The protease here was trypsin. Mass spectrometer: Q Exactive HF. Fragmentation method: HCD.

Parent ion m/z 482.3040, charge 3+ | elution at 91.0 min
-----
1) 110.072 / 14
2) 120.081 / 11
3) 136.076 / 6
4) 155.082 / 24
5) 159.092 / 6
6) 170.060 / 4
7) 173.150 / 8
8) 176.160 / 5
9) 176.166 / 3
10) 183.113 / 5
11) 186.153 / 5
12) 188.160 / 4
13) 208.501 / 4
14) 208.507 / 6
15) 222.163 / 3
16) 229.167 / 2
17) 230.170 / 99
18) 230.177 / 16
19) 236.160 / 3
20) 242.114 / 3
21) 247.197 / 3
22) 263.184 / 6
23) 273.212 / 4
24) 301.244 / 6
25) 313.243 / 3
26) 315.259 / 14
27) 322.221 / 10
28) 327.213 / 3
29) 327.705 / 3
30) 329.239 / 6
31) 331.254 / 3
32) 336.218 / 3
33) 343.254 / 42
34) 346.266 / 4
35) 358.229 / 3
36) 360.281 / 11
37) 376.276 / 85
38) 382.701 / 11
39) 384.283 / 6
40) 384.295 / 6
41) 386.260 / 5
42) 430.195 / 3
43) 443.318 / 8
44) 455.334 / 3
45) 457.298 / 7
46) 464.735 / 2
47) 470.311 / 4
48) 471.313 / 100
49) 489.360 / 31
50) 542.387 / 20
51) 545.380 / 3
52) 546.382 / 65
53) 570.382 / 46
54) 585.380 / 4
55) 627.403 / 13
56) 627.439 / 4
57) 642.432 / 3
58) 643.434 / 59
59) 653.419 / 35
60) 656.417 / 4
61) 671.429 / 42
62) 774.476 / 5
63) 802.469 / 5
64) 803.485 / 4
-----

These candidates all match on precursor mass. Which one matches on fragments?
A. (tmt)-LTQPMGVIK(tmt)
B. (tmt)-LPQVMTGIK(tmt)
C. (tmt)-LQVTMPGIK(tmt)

Final answer: C, (tmt)-LQVTMPGIK(tmt).

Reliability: 0.99
Assigned peaks:
376.28: y1 +K(tmt)
489.36: y2 +I
546.38: y3 +G
643.43: y4 +P
322.22: y4 2+
774.48: y5 +M
343.25: b1 +(tmt)-L
471.31: b2 +Q
570.38: b3 +V
671.43: b4 +T
802.47: b5 +M
653.42: b4-H2O
315.26: a1
443.32: a2
542.39: a3
155.08: int. PG
230.17: whole tag